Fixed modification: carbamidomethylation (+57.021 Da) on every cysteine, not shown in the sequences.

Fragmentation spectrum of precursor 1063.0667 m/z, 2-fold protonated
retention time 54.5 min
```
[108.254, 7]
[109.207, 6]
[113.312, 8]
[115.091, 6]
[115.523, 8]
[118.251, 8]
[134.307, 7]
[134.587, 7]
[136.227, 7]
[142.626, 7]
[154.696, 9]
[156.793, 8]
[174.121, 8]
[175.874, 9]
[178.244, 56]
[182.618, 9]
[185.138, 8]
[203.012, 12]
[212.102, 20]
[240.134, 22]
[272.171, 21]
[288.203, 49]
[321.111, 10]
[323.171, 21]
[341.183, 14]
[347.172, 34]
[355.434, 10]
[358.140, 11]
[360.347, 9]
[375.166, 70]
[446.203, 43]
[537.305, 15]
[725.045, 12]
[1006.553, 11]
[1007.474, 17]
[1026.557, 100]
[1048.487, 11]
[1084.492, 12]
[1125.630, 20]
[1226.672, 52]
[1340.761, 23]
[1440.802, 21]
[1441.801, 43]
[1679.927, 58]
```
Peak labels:
mz,ion
288.203,y2
1440.802,y14
1679.927,y17
212.102,b2
375.166,b3
446.203,b4
358.140,b3-NH3
347.172,a3
240.134,APA internal
341.183,PAAT internal
Likeliest peptide: [+26.0157]-QGYAPAATVTVPAEAVAVDLR
Estimated confidence: about even
Close rivals: n/a
Observed mass: 2124.119 Da

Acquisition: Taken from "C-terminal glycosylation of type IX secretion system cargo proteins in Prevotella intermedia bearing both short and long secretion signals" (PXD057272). Species sampled: Prevotella intermedia ATCC 25611 = DSM 20706. Sample conditions: strain: ATCC 25611; medium: brain-heart infusion and tryptic soy broth with hemin, vitamin K and cysteine; time: 24 h growth. Digest: trypsin. Acquisition details: instrument Orbitrap Fusion Lumos, fragmentation HCD.